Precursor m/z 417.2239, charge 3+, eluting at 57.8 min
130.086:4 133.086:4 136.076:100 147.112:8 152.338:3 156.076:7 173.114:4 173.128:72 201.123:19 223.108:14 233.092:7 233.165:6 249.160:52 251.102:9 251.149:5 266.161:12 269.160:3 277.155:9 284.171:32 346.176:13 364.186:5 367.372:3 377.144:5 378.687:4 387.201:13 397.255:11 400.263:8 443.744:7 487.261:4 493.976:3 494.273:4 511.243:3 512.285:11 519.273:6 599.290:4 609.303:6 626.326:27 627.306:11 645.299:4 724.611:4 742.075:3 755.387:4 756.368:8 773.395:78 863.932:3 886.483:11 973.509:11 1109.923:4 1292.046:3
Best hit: LYSLFNDIHK
ID confidence: 99%
Precursor mass error: -0.3 ppm
Share of listed intensity explained: 86%
Bond coverage: 8 of 9
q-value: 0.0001
From protein: CCN family member 1 (Ccn1, P18406)
Protein positions: 367-376
Organism: Mus musculus
Order taken from the database: L1-Y2
Fragment ions: y1-NH3 (130.09), immonium Y (136.08), y1 (147.11), SL-CO internal (173.13), SL internal (201.12), YS-CO internal (223.11), YS-H2O internal (233.09), a2 (249.16), YS internal (251.10), IH internal (251.15), y2-H2O (266.16), b2 (277.16), y2 (284.17), b3-H2O (346.18), b3 (364.19), FND internal (377.14), y6-NH3^2 (378.69), y6^2 (387.20), y3 (397.26), y7^2 (443.74), y8^2 (487.26), y4-H2O (494.27), y4 (512.29), y5-NH3 (609.30), y5 (626.33), y6-H2O (755.39), y6-NH3 (756.37), y6 (773.40), y7 (886.48), y8 (973.51)

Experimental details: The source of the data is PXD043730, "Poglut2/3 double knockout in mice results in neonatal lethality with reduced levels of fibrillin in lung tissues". The sample was sourced from Mus musculus. Digestion enzyme: trypsin. Instrument = Q Exactive; fragmentation = HCD.